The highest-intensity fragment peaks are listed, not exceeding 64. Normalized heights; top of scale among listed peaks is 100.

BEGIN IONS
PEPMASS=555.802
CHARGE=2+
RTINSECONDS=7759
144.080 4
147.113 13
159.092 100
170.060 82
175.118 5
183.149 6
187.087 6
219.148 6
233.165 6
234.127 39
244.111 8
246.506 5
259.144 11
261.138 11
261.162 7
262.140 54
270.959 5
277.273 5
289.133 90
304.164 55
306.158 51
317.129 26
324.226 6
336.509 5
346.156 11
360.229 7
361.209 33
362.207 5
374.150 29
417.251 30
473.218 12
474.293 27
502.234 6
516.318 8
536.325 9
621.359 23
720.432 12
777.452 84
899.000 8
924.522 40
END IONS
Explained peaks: 147.113 -> y1 +K, 262.140 -> y2 +D, 361.209 -> y3 +V, 474.293 -> y4 +L, 621.359 -> y5 +F, 720.432 -> y6 +V, 777.452 -> y7 +G, 924.522 -> y8 +F, 306.158 -> a2, 233.165 -> internal FL-CO, 261.162 -> internal FL, 304.164 -> internal FGV, 360.229 -> internal VFL, 417.251 -> internal GVFL, 159.092 -> imm(W)
Best match: WFGVFLVDK
Confidence in the match: very high, 99%
Mods: none; Intensity explained: 57%; Bond coverage: 8 of 8; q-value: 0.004; Order taken from the database: none

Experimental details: The sample: organism: Methanomassiliicoccus luminyensis; strain: DSM 25720; material: cells; extract: whole cell extract; time: 10 days growth. Digested with trypsin. The fragmentation method was HCD, and the measurements were made on Q Exactive.